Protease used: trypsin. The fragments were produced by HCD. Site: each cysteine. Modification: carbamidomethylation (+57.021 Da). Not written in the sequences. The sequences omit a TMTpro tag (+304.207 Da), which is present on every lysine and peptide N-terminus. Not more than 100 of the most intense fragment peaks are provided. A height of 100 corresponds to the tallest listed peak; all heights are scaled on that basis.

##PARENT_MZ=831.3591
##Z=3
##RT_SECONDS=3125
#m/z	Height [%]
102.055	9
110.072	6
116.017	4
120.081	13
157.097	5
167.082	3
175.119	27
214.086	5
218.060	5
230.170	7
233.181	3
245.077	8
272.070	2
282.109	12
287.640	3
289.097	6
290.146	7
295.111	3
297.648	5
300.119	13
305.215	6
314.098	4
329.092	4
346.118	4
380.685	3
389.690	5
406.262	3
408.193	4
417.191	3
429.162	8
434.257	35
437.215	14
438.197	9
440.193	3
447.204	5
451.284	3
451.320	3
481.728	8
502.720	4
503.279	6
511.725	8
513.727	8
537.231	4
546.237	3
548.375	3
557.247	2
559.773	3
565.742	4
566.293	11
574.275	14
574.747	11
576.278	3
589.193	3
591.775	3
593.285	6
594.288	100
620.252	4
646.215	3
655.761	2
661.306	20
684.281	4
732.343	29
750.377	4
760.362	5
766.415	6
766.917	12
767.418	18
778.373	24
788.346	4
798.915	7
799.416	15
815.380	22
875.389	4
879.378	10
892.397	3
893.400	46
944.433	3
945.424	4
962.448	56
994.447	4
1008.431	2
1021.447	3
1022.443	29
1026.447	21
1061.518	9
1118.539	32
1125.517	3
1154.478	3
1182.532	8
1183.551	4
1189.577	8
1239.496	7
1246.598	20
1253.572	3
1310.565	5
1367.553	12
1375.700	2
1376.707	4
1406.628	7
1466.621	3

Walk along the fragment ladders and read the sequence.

With a charge of 3+, the precursor at m/z 831.3591 amounts to 2491.055 Da as a neutral molecule.

With water plus a proton (19.018) as the starting point, the y ladder from the C-terminus reads:
y1 175.119: +156.101 = R
y2 290.146: +115.027 = D
y3 437.215: +147.069 = F
y4 574.275: +137.060 = H
y5 661.306: +87.031 = S
y6 732.343: +71.037 = A
y7 879.378: +147.035 = M(+15.99)
y8 1026.447: +147.069 = F
y9 1125.517: +99.070 = V
y10 1182.532: +57.015 = G
y11 1253.572: +71.040 = A
From the last y ion to the whole peptide (MH+): 1238.49 = an unassigned stretch

Here is the b series, read from the N-terminus and starting from a proton (1.007):
b1 434.257: +433.250 = E with the terminal +304.21
b2 594.288: +160.031 = C(+57.02)
b4 778.373: +184.085 = a gap that could be P + S
b5 893.400: +115.027 = D
b6 1022.443: +129.043 = E
b8 1239.496: +217.053 = a gap that could be C(+57.02) + G
b? 1367.553: +128.057 = a gap that could be Q, or A + G
b? 1466.621: +99.068 = V

Putting the steps together: EC[gap 184.085]DE[gap 217.053]AGVFM(ox)ASHFDR. This is not a full sequence.

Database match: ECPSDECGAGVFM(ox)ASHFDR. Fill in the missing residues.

PS weighs 184.085, for the gap of 184.085.
C(cam)G weighs 217.052, for the gap of 217.053.
The peptide's calculated mass is 2491.053 Da.

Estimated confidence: near certain
Assigned peaks: {"175.119": "y1", "290.146": "y2", "437.215": "y3", "574.275": "y4", "287.640": "y4 2+", "661.306": "y5", "732.343": "y6", "879.378": "y7", "440.193": "y7 2+", "1026.447": "y8", "513.727": "y8 2+", "1125.517": "y9", "1182.532": "y10", "591.775": "y10 2+", "1253.572": "y11", "434.257": "b1", "594.288": "b2", "778.373": "b4", "893.400": "b5", "1022.443": "b6", "1239.496": "b8", "1367.553": "b10", "1466.621": "b11", "557.247": "y4-NH3", "815.380": "y7-CH4SO", "408.193": "y7-CH4SO 2+", "962.448": "y8-CH4SO", "1008.431": "y8-H2O", "481.728": "y8-CH4SO 2+", "1061.518": "y9-CH4SO", "1118.539": "y10-CH4SO", "559.773": "y10-CH4SO 2+", "1189.577": "y11-CH4SO", "1246.598": "y12-CH4SO", "1406.628": "y13-CH4SO", "576.278": "b2-H2O", "760.362": "b4-H2O", "875.389": "b5-H2O", "406.262": "a1", "566.293": "a2", "750.377": "a4", "994.447": "a6", "157.097": "int GV", "218.060": "int CG", "245.077": "int DE", "282.109": "int PSD-H2O", "289.097": "int CGA", "295.111": "int FM(ox)", "300.119": "int PSD", "346.118": "int CGAG", "429.162": "int PSDE", "589.193": "int PSDEC", "646.215": "int PSDECG", "102.055": "imm E", "110.072": "imm H", "120.081": "imm F", "305.215": "cleaved tag"}